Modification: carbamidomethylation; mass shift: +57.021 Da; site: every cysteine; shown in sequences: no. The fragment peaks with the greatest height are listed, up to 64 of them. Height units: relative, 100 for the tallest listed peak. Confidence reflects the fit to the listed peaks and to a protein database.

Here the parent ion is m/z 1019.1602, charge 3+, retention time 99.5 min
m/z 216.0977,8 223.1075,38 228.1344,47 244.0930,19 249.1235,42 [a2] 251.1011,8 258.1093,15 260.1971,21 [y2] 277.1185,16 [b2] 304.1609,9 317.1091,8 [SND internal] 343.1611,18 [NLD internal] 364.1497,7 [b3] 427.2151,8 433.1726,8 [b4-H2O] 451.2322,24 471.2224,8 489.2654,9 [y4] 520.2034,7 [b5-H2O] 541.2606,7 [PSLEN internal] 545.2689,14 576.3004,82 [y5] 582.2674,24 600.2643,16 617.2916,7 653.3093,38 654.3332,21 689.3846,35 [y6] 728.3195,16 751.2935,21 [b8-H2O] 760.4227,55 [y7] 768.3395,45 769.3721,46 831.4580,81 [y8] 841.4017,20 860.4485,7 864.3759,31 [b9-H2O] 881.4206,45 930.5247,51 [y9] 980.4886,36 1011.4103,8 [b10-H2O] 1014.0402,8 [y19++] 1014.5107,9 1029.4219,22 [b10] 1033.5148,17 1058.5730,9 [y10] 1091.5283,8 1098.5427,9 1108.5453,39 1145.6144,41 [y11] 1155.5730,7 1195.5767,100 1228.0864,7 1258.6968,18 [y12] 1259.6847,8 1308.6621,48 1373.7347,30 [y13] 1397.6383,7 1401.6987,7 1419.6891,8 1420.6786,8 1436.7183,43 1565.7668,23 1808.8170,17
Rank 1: [Delta:H(2)C(2)]-SYSSSSGSLM[Oxidation]PSLENLDLSQVAAISNDLK (60%) or none of these (40%)
Measured neutral mass: 3054.459 Da

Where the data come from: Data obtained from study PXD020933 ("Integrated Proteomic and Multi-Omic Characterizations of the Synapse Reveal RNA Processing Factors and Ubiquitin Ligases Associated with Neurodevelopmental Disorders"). The study's record names Homo sapiens and Mus musculus. Sample details: strain: hiPSC-derived induced neurons; material: induced neurons; time: 3 weeks; extract: postsynaptic density fraction. Enzyme used for proteolysis: trypsin. Instrument: Q Exactive, HCD.